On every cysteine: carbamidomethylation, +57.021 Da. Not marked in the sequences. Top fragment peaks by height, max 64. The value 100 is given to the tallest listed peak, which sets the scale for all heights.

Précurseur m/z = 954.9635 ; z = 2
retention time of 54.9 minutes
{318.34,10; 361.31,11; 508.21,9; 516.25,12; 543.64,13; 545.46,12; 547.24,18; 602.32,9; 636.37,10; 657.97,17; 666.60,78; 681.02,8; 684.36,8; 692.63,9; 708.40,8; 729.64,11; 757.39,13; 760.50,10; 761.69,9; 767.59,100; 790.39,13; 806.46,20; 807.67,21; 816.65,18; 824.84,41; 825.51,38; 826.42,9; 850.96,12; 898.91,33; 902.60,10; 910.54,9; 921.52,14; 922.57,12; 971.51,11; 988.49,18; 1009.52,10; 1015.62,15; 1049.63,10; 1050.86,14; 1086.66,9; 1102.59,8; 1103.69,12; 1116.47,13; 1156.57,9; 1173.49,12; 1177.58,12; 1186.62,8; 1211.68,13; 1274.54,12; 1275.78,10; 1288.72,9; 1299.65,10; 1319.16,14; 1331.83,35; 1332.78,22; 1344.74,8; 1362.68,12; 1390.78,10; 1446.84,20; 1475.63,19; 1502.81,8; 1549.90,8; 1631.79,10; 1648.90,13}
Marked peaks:
| m/z | ion |
|---|---|
| 361.31 | y3 +TIK |
| 547.24 | y4 +W |
| 806.46 | y6 +CV |
| 921.52 | y7 +D |
| 1049.63 | y8 +K |
| 1177.58 | y9 +Q |
| 1274.54 | y10 +P |
| 1331.83 | y11 +G |
| 666.60 | y11²⁺ |
| 1446.84 | y12 +D |
| 767.59 | y13²⁺ +S |
| 1648.90 | y14 +N(+0.98) |
| 824.84 | y14²⁺ |
| 898.91 | y15²⁺ +F |
| 988.49 | b9 |
| 1103.69 | b10 +D |
| 1362.68 | b12 +CV |
| 971.51 | b9-NH3 |
| 1086.66 | b10-NH3 |
| 1344.74 | b12-H2O |
| 1631.79 | b14-H2O or y14-NH3 |
| 1332.78 | y11 13C |
Candidate: IFN(+0.98)SDGPQKDCVWTIK
Confidence in the match: confident
Alternatives: none in contention
Elemental formula: C85H129N21O27S
Monoisotopic mass: 1907.9087 Da
Bond coverage: 12 of 15
Precursor neutral mass: 1907.912 Da
Residues the ladder does not order: C11-V12, T14-K16

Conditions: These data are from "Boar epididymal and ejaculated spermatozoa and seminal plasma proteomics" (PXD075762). Biological source: Sus scrofa domesticus. For digestion, trypsin was used. Fragmentation by CID; spectra measured on LTQ Orbitrap Velos. Fragment tolerance: 0.5 m/z.